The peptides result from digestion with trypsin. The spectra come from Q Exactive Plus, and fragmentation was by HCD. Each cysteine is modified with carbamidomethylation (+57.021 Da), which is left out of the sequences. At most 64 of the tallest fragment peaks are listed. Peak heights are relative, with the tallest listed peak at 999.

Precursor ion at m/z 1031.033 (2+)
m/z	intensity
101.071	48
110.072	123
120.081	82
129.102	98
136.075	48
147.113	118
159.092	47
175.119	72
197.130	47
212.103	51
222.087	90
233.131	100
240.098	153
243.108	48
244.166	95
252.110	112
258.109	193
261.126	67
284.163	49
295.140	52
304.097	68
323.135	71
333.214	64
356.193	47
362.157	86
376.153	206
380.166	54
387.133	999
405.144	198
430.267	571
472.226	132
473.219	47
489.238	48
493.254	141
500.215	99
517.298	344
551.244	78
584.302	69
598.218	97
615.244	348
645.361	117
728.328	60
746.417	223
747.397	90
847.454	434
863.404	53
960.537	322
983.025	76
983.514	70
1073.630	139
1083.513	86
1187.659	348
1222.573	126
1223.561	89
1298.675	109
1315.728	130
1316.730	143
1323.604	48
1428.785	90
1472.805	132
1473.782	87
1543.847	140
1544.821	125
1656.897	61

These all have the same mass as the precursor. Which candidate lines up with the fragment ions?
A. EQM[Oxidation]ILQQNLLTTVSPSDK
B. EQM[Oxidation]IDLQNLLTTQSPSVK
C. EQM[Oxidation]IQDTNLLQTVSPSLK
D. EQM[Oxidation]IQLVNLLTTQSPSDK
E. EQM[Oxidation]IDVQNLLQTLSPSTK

It's B: EQM[Oxidation]IDLQNLLTTQSPSVK. Matched b and y fragment ions: 5 for A, 16 for B, 5 for C, 6 for D and 6 for E.

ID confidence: 99%
Labelled peaks:
101.071	imm. Q
129.102	y1-H2O
147.113	y1
233.131	int M[Oxidation]I-CO
240.098	b2-H2O
243.108	int QN
258.109	b2
261.126	int M[Oxidation]I
284.163	int PSV
333.214	y3
356.193	int LQN
376.153	int M[Oxidation]ID
387.133	b3-H2O
405.144	b3
430.267	y4
489.238	int M[Oxidation]IDL
500.215	b4-H2O
517.298	y5
615.244	b5-H2O
645.361	y6
728.328	b6-H2O
746.417	y7
847.454	y8
960.537	y9
1073.630	y10
1083.513	b9-H2O
1187.659	y11
1315.728	y12
1316.730	y12+i
1428.785	y13
1543.847	y14
1656.897	y15